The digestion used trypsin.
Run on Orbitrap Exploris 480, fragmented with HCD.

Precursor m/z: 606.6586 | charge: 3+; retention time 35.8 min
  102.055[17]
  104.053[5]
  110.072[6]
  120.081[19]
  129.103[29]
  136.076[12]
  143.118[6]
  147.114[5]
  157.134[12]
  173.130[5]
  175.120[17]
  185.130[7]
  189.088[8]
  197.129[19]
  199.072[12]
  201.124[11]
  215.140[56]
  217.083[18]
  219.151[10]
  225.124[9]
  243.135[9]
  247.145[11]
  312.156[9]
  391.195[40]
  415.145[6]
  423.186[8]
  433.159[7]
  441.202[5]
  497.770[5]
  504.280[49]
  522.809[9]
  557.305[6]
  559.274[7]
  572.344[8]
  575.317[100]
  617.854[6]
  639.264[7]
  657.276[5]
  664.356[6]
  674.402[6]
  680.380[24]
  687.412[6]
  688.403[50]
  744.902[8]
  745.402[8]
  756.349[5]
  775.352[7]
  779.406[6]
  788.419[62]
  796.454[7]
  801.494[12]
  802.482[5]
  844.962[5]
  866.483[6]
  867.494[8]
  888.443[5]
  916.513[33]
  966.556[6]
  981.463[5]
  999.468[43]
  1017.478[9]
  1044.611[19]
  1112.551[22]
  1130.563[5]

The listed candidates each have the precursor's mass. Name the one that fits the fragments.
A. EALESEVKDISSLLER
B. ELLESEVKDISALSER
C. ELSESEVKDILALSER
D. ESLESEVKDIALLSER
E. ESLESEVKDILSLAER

Answer: C
b and y ions that find a matching peak: 2 for A, 7 for B, 17 for C, 15 for D and 14 for E.

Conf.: very high
What each peak is: a1 = 102.055, int. LA-CO = 157.134, int. LS-CO = 173.130, y1 = 175.120, int. LA = 185.130, int. SE-CO = 189.088, int. SE-H2O = 199.072, int. LS = 201.124, a2 = 215.140, int. SE = 217.083, b2-H2O = 225.124, b2 = 243.135, b3-H2O = 312.156, y3 = 391.195, int. SESE = 433.159, b4-H2O = 441.202, y4 = 504.280, y9 2+ = 522.809, y5-H2O = 557.305, y10 2+ = 572.344, y5 = 575.317, b6-H2O = 657.276, y12 2+ = 680.380, y6 = 688.403, y13 2+ = 744.902, y13 2+ iso1 = 745.402, b7-H2O = 756.349, y14-H2O 2+ = 779.406, y14 2+ = 788.419, y7 = 801.494, y15 2+ = 844.962, y8 = 916.513, b9-H2O = 999.468, b9 = 1017.478, y9 = 1044.611, b10-H2O = 1112.551, b10 = 1130.563